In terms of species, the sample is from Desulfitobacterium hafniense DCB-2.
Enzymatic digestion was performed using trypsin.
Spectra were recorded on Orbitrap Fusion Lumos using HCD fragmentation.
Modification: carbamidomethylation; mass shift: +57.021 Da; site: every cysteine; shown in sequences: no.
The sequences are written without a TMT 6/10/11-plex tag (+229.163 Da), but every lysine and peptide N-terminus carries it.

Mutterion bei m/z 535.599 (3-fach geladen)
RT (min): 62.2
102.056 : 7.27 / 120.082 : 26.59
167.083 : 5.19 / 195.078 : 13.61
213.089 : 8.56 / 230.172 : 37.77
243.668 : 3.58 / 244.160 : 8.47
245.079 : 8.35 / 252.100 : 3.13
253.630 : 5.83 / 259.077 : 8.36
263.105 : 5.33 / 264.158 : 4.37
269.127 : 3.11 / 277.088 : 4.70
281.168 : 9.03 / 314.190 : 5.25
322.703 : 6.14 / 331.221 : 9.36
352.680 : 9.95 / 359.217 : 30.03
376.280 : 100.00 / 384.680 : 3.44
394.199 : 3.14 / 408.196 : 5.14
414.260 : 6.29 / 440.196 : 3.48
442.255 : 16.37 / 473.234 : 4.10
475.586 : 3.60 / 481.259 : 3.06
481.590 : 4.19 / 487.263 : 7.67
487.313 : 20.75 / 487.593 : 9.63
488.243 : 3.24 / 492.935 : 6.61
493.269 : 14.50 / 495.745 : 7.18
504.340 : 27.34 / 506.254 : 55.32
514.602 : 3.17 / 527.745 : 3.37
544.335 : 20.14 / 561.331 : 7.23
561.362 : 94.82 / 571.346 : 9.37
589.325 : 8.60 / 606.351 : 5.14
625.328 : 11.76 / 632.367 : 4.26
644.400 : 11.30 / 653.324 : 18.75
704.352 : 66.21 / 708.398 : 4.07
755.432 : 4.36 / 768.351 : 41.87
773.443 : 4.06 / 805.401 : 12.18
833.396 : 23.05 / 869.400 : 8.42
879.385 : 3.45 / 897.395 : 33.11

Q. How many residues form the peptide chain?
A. 9 residues.

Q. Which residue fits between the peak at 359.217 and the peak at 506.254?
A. Difference 147.037, in line with methionine (M) with oxidation (residue mass 147.035).

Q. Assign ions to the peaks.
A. 102.056 (E immonium); 120.082 (F immonium); 230.172 (intact tag); 244.160 (y2-NH3++); 245.079 (internal-DE); 259.077 (internal-EM[Oxidation]-H2O); 263.105 (internal-FD); 277.088 (internal-EM[Oxidation]); 331.221 (a1); 359.217 (b1); 376.280 (y1); 442.255 (b2-CH4SO); 487.313 (y2-NH3); 488.243 (b2-H2O); 504.340 (y2); 506.254 (b2); 544.335 (y3-NH3); 561.362 (y3); 589.325 (b3-CH4SO); 625.328 (a3); 644.400 (y4-CH4SO); 653.324 (b3); 704.352 (b4-CH4SO); 708.398 (y4); 768.351 (b4); 773.443 (y5-CH4SO); 833.396 (b5-CH4SO); 869.400 (a5); 879.385 (b5-H2O); 897.395 (b5)

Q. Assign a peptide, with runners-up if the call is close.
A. EM[Oxidation]FDEM[Oxidation]GQK, probability 99%

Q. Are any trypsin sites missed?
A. Missed sites: 0.